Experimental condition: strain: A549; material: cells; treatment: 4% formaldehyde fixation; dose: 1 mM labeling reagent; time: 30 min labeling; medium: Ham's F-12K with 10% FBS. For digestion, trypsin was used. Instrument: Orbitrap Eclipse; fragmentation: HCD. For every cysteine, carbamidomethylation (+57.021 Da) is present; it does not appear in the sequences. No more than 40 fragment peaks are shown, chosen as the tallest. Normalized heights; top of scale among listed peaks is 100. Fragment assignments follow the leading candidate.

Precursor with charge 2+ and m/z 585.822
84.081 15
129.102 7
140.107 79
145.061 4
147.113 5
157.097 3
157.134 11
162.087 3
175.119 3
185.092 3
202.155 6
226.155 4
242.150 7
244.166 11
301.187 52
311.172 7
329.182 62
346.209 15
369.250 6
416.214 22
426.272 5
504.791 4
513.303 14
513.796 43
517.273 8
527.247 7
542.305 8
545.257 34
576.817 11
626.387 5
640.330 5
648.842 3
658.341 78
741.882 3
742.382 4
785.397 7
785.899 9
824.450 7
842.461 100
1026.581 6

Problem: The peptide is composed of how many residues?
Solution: Residue count: 10.

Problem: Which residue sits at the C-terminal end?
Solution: Residue: lysine (K).

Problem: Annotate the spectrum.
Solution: 147.113 y1, 244.166 y2, 301.187 y3, 416.214 y4, 545.257 y5, 658.341 y6, 842.461 y7, 1026.581 y8, 513.796 y8^2+, 542.305 y9^2+, 145.061 b2, 329.182 b3, 513.303 b4, 626.387 b5, 129.102 y1-H2O, 226.155 y2-H2O, 527.247 y5-H2O, 640.330 y6-H2O, 824.450 y7-H2O, 504.791 y8-H2O^2+, 311.172 b3-H2O, 576.817 precursor-H2O^2+, 242.150 int GK[Propionyl], 369.250 int K[Propionyl]K[Propionyl], 426.272 int GK[Propionyl]K[Propionyl], 84.081 imm(K-NH3)

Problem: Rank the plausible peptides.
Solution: SGK[Propionyl]K[Propionyl]LEDGPK
P(correct): 90%

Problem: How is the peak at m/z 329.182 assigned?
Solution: At m/z 329.182 the ion is b3, which denotes the first 3 residues (SGK), charge 1+.